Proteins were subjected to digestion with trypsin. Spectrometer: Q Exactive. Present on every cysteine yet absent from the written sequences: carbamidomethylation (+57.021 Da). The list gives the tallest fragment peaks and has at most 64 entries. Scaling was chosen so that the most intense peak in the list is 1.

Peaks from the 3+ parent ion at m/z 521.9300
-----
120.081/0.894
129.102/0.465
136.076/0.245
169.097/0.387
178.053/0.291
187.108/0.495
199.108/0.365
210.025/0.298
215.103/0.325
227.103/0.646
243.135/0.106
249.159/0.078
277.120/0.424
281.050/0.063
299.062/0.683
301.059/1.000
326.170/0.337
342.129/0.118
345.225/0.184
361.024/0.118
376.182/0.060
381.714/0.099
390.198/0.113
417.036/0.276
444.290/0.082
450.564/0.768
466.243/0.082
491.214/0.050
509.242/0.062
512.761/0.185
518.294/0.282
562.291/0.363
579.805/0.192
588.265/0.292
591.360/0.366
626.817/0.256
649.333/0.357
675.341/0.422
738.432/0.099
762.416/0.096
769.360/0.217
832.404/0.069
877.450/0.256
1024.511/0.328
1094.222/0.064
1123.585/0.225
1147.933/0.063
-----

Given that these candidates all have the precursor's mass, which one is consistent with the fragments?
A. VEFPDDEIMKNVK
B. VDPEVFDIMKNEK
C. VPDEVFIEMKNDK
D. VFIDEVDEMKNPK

VDPEVFDIMKNEK, choice B. Count of matched b and y ions: 2 for A, 13 for B, 7 for C and 0 for D.

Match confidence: confident
Peak labels: 120.081: immonium F, 129.102: y1-H2O, 187.108: a2, 215.103: b2, 326.170: internal PEV, 342.129: internal DPE, 381.714: y6++, 390.198: y3, 450.564: y11+++, 491.214: internal EVFD, 512.761: y8++, 518.294: y4, 562.291: y9++, 588.265: internal PEVFD, 626.817: y10++, 649.333: y5, 675.341: y11++, 762.416: y6, 877.450: y7, 1024.511: y8, 1123.585: y9